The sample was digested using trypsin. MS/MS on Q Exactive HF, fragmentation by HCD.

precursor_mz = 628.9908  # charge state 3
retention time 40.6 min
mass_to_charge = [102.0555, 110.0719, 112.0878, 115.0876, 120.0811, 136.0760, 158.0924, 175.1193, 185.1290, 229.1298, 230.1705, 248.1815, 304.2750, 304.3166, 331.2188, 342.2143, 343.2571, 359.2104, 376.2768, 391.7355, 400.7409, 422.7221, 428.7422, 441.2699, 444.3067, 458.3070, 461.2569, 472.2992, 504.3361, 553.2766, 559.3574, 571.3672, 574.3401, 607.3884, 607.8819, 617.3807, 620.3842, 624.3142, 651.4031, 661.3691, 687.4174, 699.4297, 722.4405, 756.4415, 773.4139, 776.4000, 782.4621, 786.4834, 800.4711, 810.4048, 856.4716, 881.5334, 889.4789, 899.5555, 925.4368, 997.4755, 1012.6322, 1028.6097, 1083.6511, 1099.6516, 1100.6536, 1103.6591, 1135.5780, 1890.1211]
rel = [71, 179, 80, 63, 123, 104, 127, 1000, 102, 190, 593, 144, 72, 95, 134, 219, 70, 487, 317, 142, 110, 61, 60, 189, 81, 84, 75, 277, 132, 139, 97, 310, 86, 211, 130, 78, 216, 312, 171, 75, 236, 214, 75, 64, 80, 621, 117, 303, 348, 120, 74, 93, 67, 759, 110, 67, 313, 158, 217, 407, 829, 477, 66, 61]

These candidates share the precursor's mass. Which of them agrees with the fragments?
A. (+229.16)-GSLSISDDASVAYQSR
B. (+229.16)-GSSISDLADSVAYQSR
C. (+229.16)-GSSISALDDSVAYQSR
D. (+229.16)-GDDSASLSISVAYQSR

B, that is, (+229.16)-GSSISDLADSVAYQSR.

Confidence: 99%
Peak labels: 112.0878 immonium R-NH3, 136.0760 immonium Y, 158.0924 y_1-NH3, 175.1193 y_1, 230.1705 intact tag, 461.2569 b_3, 553.2766 y_4, 574.3401 b_4, 624.3142 y_5, 661.3691 b_5, 776.4000 b_6, 810.4048 y_7, 889.4789 b_7, 925.4368 y_8
Further peaks fit a co-eluting peptide: (+229.16)-ELVQTVLAR (2+, m/z 629.39): 458.3070 y_4, 472.2992 b_2, 559.3574 y_5, 571.3672 b_3, 687.4174 y_6, 699.4297 b_4, 786.4834 y_7, 800.4711 b_5